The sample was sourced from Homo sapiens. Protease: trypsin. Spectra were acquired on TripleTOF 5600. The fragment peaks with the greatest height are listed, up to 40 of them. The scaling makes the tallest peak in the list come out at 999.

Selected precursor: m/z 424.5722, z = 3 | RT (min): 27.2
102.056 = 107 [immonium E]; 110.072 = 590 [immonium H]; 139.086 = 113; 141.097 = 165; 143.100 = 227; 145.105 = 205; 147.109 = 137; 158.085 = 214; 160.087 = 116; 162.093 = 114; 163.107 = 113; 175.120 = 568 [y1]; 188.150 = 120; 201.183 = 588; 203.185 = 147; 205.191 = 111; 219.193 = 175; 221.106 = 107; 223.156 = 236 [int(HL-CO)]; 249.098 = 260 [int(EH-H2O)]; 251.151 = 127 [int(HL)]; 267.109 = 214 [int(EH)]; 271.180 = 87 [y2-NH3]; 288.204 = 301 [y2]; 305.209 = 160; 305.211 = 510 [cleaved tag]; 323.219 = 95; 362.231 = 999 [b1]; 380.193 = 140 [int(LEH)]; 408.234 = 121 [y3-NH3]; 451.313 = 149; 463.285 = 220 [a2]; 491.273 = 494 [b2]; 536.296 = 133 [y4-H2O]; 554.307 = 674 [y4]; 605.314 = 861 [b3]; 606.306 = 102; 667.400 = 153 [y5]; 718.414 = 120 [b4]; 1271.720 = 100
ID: [+304.2054]-GENLEHLR
Chance of being right: 99%
Modifications: an iTRAQ 8-plex tag on the N-terminus
Monoisotopic mass: 1270.6937 Da
Intensity explained: 68%
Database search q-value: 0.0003
Organism: Homo sapiens
Order not shown by the fragments: E5-H6